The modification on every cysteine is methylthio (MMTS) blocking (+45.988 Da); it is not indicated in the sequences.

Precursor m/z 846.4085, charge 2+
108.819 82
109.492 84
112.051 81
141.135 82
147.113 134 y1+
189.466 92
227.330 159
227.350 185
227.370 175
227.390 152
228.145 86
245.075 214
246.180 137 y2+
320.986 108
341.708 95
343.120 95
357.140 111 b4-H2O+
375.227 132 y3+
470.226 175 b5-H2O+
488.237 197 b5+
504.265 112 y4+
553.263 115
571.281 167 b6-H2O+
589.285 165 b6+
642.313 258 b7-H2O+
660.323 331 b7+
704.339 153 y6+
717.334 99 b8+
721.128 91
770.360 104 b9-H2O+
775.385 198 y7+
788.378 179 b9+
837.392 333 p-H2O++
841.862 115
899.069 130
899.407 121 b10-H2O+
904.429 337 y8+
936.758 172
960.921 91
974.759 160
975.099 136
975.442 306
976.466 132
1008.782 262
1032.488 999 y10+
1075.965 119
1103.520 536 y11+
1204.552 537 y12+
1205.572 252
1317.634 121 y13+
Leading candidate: SASELTAGAEAEAEEVK
Certainty: 90%
Precursor mass error: +7.5 ppm | Matched intensity: 60% | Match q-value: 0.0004 | Species: Homo sapiens | Neutral mass: 1690.802 Da

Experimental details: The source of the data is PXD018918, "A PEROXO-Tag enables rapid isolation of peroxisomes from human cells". Source species: Homo sapiens. Experimental condition: strain: HEK293T; material: whole-cell lysate; extract: none (whole-cell digest); pool: Control-PEROXO and HA-PEROXO cells combined, high pH fractionated. The protein sample was treated with trypsin for digestion. The instrument in this experiment was Q Exactive HF-X.